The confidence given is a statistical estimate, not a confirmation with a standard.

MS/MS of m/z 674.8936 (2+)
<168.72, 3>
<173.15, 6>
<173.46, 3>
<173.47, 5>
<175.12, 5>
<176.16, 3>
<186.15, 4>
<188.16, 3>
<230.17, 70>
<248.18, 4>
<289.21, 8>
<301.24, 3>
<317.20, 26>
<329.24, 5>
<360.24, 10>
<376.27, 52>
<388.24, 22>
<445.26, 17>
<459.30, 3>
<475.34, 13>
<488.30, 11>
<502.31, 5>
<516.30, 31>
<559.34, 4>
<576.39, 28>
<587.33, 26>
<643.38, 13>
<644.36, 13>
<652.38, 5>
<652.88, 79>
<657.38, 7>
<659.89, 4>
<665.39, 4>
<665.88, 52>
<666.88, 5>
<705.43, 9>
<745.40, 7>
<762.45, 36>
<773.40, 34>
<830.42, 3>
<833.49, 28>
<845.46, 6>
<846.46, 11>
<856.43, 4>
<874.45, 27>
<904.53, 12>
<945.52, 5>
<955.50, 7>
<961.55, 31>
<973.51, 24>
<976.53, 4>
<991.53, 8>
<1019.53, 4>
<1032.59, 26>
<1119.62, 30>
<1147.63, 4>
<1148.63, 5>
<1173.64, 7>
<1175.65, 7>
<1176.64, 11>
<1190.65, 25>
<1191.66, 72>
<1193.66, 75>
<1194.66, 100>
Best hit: [+229.1629]-SAGAAGETVK[+229.1629]
Assignment confidence: high, 99%
Other candidates: nothing close
Modified residues: a TMT 6/10/11-plex tag on the N-terminus and a TMT 6/10/11-plex tag on K10
Chemical formula: C52[13C]8H103N13[15N]2O19
Matched intensity: 50%
Backbone bonds with an ion: 9 of 9
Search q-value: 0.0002
Protein match: ATP synthase subunit 5, mitochondrial (CTHT_0005850, G0RY90)
Location: 107-116
Measured neutral mass: 1347.773 Da
Stretches of unproven order: none
Fragment ions: y1 at 376.27, y2 at 475.34, y3 at 576.39, y4 at 705.43, y5 at 762.45, y6 at 833.49, y7 at 904.53, y8 at 961.55, y9 at 1032.59, b1 at 317.20, b2 at 388.24, b3 at 445.26, b4 at 516.30, b5 at 587.33, b6 at 644.36, b7 at 773.40, b8 at 874.45, b9 at 973.51, b8-H2O at 856.43, b9-H2O at 955.50, a1 at 289.21, a2 at 360.24, a4 at 488.30, a5 at 559.34, a7 at 745.40, a8 at 846.46, a9 at 945.52, whole tag at 230.17

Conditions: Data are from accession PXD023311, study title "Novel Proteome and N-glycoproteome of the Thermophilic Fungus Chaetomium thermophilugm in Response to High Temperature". The sample analysed here came from Thermochaetoides thermophila. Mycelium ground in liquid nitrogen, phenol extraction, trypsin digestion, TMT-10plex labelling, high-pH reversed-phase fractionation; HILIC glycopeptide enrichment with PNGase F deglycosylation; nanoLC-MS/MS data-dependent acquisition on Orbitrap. The protein sample was treated with trypsin for digestion. The peptide ions were fragmented by HCD; the mass spectrometer was Q Exactive Plus.